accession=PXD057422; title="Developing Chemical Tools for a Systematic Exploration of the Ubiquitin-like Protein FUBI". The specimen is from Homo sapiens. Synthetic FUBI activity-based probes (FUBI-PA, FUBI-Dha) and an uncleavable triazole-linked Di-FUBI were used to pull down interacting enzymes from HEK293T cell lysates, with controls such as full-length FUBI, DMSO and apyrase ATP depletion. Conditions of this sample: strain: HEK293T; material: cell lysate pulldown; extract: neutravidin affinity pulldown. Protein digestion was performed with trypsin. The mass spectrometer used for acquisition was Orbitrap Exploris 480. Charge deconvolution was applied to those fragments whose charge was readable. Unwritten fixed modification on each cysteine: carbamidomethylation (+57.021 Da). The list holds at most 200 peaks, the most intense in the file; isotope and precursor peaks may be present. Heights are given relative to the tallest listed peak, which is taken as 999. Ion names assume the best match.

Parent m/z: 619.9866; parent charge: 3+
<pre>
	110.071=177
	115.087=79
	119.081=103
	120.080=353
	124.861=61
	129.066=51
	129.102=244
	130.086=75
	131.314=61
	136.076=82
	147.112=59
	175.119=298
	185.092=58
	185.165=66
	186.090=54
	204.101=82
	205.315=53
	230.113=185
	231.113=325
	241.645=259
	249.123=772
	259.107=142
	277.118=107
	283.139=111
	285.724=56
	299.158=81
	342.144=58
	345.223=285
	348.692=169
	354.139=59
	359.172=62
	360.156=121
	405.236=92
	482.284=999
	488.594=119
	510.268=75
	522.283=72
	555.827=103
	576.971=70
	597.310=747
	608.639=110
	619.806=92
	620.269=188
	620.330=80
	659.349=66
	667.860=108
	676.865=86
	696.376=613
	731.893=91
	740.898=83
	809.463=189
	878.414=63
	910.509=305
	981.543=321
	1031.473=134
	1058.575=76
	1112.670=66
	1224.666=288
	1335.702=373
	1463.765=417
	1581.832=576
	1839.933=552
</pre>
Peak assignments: y1 175.119, y3 345.223, y4 482.284, y4++ 241.645, y5 597.310, y5++ 299.158, y6 696.376, y6++ 348.692, y7 809.463, y7++ 405.236, y8 910.509, y9 981.543, y11 1224.666, y12++ 676.865, y13++ 740.898, y14 1581.832, y15+++ 576.971, b2 277.118, y12-NH3 1335.702, y12-H2O++ 667.860, y13-NH3 1463.765, y13-H2O++ 731.893, b2-H2O 259.107, b3-H2O 360.156, b9-H2O 1031.473, a2 249.123, int(TQ) 230.113, immonium H 110.071, immonium F 120.080
Candidate: EFTQQN(deam)KATLVDHGIR
Certainty: 95%
Other contenders: none close
Elemental formula: C80H128N24O27
Intensity explained: 71%
Cleavages seen: 13 of 15
Measured neutral mass: 1856.938 Da
Residues whose order the peaks leave open: N6-K7, G14-I15